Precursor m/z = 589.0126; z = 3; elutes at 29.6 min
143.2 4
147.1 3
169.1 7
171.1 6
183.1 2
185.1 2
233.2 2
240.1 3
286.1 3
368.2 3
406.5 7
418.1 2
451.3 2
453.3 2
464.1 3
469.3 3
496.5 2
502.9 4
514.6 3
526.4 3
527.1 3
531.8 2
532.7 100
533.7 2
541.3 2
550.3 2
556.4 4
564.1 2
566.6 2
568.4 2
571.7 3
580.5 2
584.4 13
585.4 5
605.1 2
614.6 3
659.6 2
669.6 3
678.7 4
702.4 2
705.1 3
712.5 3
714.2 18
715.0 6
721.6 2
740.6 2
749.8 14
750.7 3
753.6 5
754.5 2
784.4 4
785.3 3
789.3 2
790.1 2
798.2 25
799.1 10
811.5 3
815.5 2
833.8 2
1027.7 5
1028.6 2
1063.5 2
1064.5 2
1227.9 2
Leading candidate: VAPAAQTVTDVKPLNLK [99%]
Modified residues: none
Formula: C79H137N21O24
Calculated mass: 1764.0145 Da
Mass error: +0.8 ppm
Matched intensity: 66%
Bonds covered: 12 of 16
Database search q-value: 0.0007
Source protein: SLH domain-containing protein (Ccel_3398, B8I1Q1)
Position in protein: 223-239
Organism: Ruminiclostridium cellulolyticum
Precursor neutral mass: 1764.016 Da
Fragment assignments:
532.7: y15^3
798.2: y15^2
714.2: y13^2
749.8: y14^2
584.4: y5
406.5: y7^2
171.1: b2
1027.7: y9
753.6: b15^2
585.4: y5 13C
678.7: y12^2
143.2: a2
514.6: y9^2
614.6: y11^2
712.5: y6
811.5: y7
147.1: y1
240.1: a3
464.1: y8^2
1028.6: y9 13C
1227.9: y11

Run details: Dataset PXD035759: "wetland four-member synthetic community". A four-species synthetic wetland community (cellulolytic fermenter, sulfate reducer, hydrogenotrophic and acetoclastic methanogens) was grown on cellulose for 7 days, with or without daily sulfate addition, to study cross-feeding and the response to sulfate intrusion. Recorded for this sample: organism: Ruminiclostridium cellulolyticum + Desulfovibrio vulgaris + Methanospirillum hungatei + Methanosaeta concilii; strain: H10 + Hildenborough + JF-1 + GP6; material: cells (quad-culture cell pellet); medium: modified VM medium with 10 g/L cellulose. Protein cleavage by trypsin. Which instrument and fragmentation? LTQ Orbitrap Elite and HCD. Fragment masses are of low resolution, good to about 0.5 m/z.